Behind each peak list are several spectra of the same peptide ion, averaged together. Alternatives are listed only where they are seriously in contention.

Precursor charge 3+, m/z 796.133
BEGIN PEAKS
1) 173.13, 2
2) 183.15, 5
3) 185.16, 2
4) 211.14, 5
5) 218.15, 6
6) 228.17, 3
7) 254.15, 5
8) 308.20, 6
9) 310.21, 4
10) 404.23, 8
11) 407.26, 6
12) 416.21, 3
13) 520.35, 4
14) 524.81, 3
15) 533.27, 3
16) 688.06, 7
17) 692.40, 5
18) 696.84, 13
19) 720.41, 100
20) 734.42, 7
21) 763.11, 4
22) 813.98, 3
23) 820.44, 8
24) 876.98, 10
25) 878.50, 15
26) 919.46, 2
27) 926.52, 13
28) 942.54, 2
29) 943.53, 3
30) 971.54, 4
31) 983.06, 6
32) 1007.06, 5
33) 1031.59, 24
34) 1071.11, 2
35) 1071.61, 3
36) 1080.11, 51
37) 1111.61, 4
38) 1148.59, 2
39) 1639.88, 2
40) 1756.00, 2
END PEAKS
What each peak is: 218.15 [y2 +AK], 404.23 [y3 +W], 533.27 [y4 +E], 943.53 [y8], 1111.61 [y10 +PA], 734.42 [y13(2+) +ISR], 1639.88 [y15 +GD], 820.44 [y15(2+)], 876.98 [y16(2+) +I], 926.52 [y17(2+) +V], 983.06 [y18(2+) +I], 1031.59 [y19(2+) +P], 688.06 [y19(3+)], 1080.11 [y20(2+) +P], 720.41 [y20(3+)], 763.11 [y21(3+) +K], 228.17 [b2 +VK], 1071.11 [y20-H2O(2+)], 1071.61 [y20-NH3(2+)], 211.14 [b2-NH3], 308.20 [b3-NH3], 310.21 [PIV internal], 407.26 [PPIV internal], 520.35 [PPIVI internal]
Putative peptide: VKPPIVIGDISRPAPITVEWAK
Match probability: 0.99
Could also be: nothing close
Elemental formula: C112H184N28O29
Monoisotopic mass: 2385.3784 Da
Share of listed intensity explained: 80%
Species: Escherichia coli

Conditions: Material from Escherichia coli was analysed. Fragmentation technique: HCD.